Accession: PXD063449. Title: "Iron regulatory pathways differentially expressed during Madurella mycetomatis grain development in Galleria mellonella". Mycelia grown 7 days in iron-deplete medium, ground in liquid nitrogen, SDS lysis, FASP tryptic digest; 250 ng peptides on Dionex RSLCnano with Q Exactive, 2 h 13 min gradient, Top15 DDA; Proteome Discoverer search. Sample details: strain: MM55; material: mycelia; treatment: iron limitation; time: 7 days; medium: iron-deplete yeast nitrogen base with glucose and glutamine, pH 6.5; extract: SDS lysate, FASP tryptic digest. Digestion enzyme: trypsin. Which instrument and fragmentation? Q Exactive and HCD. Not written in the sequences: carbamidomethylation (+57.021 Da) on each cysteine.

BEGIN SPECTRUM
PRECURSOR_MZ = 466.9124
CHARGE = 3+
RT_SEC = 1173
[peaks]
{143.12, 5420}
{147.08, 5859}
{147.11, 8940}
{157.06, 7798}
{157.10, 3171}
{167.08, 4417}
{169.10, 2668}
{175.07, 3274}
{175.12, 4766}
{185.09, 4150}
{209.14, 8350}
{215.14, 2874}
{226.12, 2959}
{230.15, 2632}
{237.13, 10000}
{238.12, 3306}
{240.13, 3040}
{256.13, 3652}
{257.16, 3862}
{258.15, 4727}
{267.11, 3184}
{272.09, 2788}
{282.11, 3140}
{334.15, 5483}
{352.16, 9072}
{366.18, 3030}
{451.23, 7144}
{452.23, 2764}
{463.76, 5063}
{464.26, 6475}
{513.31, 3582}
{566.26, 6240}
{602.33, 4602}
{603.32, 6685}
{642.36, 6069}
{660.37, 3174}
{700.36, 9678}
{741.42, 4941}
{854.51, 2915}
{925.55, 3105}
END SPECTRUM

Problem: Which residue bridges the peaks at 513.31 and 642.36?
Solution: Between the peaks lies a gap of 129.05, matching glutamate (E), for which the residue mass is 129.04.

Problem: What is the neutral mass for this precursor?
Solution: The value is 1397.715 Da, the product of (m/z − 1.00728) and 3.

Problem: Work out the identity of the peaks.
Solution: {"147.11": "y1", "513.31": "y4", "257.16": "y4++", "642.36": "y5", "741.42": "y6", "854.51": "y7", "925.55": "y8", "175.07": "b2", "157.06": "b2-H2O", "272.09": "b3-H2O", "147.08": "a2", "238.12": "int. PSA-H2O", "256.13": "int. PSA", "366.18": "int. VEH"}

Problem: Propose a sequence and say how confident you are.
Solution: SSDPSAIVEHTKK
Confidence in the match: 0.99

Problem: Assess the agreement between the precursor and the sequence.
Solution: Expected m/z 466.9123; deviation +0.2 ppm.

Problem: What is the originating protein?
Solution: glutamine--fructose-6-phosphate transaminase (isomerizing) (MMYC01_206303, A0A175VXW8), residues 280 to 292.